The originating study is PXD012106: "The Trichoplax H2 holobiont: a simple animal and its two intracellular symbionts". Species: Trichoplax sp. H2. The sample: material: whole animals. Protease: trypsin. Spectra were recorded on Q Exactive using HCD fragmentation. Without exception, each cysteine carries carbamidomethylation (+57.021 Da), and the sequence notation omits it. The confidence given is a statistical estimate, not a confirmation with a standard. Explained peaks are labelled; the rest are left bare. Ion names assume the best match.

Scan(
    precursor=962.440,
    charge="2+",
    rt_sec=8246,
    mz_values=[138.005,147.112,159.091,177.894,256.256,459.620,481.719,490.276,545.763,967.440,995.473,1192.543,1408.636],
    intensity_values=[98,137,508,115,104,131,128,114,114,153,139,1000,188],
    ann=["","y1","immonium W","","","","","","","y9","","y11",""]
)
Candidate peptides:
* VGWSSSQPQGYGEEEGVK, probability 60%